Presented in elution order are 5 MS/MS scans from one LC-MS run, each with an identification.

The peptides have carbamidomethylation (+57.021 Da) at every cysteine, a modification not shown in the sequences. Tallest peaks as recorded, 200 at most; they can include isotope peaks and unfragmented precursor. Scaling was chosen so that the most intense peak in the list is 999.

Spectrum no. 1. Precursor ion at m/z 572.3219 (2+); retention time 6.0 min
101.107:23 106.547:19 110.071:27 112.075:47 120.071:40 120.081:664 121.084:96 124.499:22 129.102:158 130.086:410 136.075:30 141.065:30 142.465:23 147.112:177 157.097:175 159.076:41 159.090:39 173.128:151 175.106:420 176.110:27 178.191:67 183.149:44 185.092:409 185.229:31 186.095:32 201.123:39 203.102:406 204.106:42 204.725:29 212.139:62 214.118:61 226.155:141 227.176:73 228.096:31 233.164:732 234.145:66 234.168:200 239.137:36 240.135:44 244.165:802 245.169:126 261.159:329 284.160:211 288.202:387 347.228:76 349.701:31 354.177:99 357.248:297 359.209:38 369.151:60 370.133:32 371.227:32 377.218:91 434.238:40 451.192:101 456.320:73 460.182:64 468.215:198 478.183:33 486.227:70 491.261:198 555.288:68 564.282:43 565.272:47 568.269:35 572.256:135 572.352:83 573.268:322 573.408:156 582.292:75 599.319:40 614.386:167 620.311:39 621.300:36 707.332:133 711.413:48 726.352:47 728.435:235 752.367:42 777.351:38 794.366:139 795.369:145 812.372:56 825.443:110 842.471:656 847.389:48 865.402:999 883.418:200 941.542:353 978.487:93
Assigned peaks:
m/z 147.112: y1 +K
m/z 244.165: y2 +P
m/z 357.248: y3 +L
m/z 456.320: y4 +V
m/z 614.386: y6 +GT
m/z 728.435: y7 +N
m/z 842.471: y8 +N
m/z 941.542: y9 +V
m/z 203.102: b2 +TT
m/z 129.102: y1-H2O
m/z 130.086: y1-NH3
m/z 226.155: y2-H2O
m/z 825.443: y8-NH3
m/z 185.092: b2-H2O
m/z 284.160: b3-H2O
m/z 175.106: a2
m/z 141.065: int GT-H2O
m/z 159.076: int GT
m/z 173.128: int TV-CO
m/z 201.123: int TV
m/z 214.118: int VN
m/z 371.227: int GTVL
m/z 101.107: imm. K
m/z 176.110: a2 isotope
m/z 186.095: b2-H2O isotope
m/z 204.106: b2 isotope
m/z 245.169: y2 isotope
Proposed sequence: TTVNNGTVLPK
Match probability: 99%
Backbone bonds with an ion: 8 of 10

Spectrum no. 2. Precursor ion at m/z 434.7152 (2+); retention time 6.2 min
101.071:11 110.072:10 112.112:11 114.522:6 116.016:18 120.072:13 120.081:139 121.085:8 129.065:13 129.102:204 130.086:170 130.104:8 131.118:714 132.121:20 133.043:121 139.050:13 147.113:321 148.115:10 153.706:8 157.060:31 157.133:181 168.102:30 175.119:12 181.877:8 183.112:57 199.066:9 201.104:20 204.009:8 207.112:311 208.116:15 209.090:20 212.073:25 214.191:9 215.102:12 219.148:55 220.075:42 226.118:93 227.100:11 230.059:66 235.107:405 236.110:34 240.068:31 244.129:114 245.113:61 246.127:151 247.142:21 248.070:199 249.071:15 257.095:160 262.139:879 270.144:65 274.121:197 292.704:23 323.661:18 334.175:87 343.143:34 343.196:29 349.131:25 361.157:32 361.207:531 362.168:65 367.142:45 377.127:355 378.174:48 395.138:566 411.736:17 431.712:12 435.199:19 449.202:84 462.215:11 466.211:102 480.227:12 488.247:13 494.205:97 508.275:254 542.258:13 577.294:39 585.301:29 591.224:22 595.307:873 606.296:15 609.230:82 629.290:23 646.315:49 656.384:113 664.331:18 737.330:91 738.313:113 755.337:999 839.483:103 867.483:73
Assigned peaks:
m/z 147.113: y1 +K
m/z 262.139: y2 +D
m/z 361.207: y3 +V
m/z 508.275: y4 +F
m/z 595.307: y5 +S
m/z 755.337: y6 +C
m/z 378.174: y6²⁺
m/z 274.121: b2 +LC
m/z 361.157: b3 +S
m/z 129.102: y1-H2O
m/z 130.086: y1-NH3
m/z 244.129: y2-H2O
m/z 245.113: y2-NH3
m/z 343.196: y3-H2O
m/z 577.294: y5-H2O
m/z 737.330: y6-H2O
m/z 738.313: y6-NH3
m/z 343.143: b3-H2O
m/z 246.127: a2
m/z 207.112: int SF-CO
m/z 215.102: int VD
m/z 219.148: int FV-CO
m/z 220.075: int CS-CO
m/z 230.059: int CS-H2O
m/z 235.107: int SF
m/z 247.142: int FV
m/z 248.070: int CS
m/z 334.175: int SFV
m/z 362.168: int FVD
m/z 377.127: int CSF-H2O
m/z 395.138: int CSF
m/z 449.202: int SFVD
m/z 494.205: int CSFV
m/z 120.081: imm. F
m/z 133.043: imm. C(cam)
m/z 121.085: imm. F isotope
m/z 130.104: y1-H2O isotope
m/z 148.115: y1 isotope
m/z 208.116: int SF-CO isotope
m/z 236.110: int SF isotope
m/z 249.071: int CS isotope
Proposed sequence: LCSFVDK
Match probability: 99%
Backbone bonds with an ion: 6 of 6

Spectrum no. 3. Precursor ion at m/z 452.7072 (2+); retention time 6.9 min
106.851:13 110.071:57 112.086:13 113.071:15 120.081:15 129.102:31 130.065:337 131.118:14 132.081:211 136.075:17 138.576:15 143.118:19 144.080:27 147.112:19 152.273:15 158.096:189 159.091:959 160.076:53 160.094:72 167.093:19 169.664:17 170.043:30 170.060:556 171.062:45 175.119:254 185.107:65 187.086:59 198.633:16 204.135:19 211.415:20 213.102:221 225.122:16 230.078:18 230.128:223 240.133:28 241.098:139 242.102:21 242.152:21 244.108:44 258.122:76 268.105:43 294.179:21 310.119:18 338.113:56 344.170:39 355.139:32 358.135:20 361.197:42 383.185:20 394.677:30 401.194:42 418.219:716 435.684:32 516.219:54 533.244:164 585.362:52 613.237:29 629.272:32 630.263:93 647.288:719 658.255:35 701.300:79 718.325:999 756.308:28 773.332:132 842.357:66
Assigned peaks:
m/z 175.119: y1 +R
m/z 361.197: y2 +W
m/z 418.219: y3 +G
m/z 533.244: y4 +D
m/z 647.288: y5 +N
m/z 718.325: y6 +A
m/z 258.122: b2 +WA
m/z 401.194: y3-NH3
m/z 516.219: y4-NH3
m/z 629.272: y5-H2O
m/z 630.263: y5-NH3
m/z 701.300: y6-NH3
m/z 355.139: b3-NH3
m/z 230.128: a2
m/z 344.170: a3
m/z 230.078: int ND
m/z 244.108: int GW
m/z 358.135: int ANDG
m/z 112.086: imm. R-NH3
m/z 159.091: imm. W
m/z 160.094: imm. W isotope
Proposed sequence: WANDGWR
Match probability: 99%
Backbone bonds with an ion: 6 of 6

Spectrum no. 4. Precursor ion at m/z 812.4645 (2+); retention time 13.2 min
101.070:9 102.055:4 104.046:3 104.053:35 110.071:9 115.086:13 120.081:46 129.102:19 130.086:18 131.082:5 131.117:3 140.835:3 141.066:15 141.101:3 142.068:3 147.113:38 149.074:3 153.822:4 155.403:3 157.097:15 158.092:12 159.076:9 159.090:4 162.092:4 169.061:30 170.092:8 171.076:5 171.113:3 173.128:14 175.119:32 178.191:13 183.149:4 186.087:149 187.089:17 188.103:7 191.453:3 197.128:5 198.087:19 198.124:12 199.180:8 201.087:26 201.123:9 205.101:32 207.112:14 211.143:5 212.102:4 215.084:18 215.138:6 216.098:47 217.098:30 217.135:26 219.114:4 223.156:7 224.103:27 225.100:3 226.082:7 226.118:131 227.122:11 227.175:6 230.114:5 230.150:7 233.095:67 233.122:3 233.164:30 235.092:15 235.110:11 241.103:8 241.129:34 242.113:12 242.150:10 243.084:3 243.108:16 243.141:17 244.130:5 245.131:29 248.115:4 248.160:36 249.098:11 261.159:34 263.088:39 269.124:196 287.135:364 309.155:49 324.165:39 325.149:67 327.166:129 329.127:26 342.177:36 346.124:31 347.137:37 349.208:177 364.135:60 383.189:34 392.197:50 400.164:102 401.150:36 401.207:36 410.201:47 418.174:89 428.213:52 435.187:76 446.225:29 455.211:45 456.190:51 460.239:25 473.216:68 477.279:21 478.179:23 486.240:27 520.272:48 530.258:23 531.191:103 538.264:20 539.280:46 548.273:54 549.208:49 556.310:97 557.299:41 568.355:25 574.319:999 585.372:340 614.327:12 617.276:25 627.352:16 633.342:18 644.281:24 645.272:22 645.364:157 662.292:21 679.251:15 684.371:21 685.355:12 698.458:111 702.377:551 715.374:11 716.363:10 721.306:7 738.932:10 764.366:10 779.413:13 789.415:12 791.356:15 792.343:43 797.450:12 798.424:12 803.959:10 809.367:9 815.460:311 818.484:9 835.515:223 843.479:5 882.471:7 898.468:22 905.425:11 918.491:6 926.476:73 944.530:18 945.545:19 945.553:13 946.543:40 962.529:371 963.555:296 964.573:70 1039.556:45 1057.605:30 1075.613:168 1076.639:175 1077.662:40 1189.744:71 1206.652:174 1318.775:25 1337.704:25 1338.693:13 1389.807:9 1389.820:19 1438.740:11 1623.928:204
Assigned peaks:
m/z 175.119: y1 +R
m/z 585.372: y5
m/z 698.458: y6 +I
m/z 835.515: y7 +H
m/z 1189.744: y10 +LIQ
m/z 1318.775: y11 +E
m/z 1389.820: y12 +A
m/z 738.932: y13²⁺ +S
m/z 235.110: b2 +FS
m/z 435.187: b4 +AE
m/z 548.273: b5 +L
m/z 789.415: b7 +IQ
m/z 926.476: b8 +H
m/z 1039.556: b9 +I
m/z 158.092: y1-NH3
m/z 818.484: y7-NH3
m/z 945.553: y8-H2O
m/z 946.543: y8-NH3
m/z 217.098: b2-H2O
m/z 530.258: b5-H2O
m/z 207.112: a2
m/z 803.959: prec-NH3²⁺
m/z 1623.928: prec
m/z 101.070: imm. Q
m/z 102.055: imm. E
m/z 110.071: imm. H
m/z 120.081: imm. F
Proposed sequence: FSAELIQHIPLSLR
Match probability: 99%
Backbone bonds with an ion: 9 of 13

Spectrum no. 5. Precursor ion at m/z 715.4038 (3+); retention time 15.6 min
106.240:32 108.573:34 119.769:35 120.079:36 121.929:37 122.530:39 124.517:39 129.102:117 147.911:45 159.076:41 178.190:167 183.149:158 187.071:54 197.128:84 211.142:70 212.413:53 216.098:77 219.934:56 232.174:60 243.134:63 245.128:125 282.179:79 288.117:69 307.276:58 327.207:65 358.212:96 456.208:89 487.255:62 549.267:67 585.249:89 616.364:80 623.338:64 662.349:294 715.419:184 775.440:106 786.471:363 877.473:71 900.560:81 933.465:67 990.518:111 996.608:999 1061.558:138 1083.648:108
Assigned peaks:
m/z 616.364: y5
m/z 786.471: y7 +AV
m/z 996.608: y9 +PL
m/z 1083.648: y10 +S
m/z 549.267: b5
m/z 662.349: b6 +I
m/z 775.440: b7 +L
m/z 990.518: b9 +TN
m/z 1061.558: b10 +A
m/z 623.338: b12²⁺ +SP
m/z 129.102: y1-H2O
m/z 487.255: b9-NH3²⁺
m/z 159.076: int AS
m/z 183.149: int PL-CO
m/z 211.142: int PL
m/z 216.098: int TN
m/z 243.134: int LE
m/z 282.179: int PLA
m/z 120.079: imm. F
Proposed sequence: KDFASILTNASPLAVNLLEK
Match probability: 90%
Backbone bonds with an ion: 9 of 19

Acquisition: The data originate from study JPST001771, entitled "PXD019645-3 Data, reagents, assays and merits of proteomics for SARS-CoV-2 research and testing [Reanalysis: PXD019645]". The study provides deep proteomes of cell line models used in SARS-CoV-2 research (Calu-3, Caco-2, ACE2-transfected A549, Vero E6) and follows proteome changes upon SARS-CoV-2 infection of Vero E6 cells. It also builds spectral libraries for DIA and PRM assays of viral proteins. Sample details: material: cells. The proteins underwent trypsin digestion. Spectra from Orbitrap Fusion Lumos.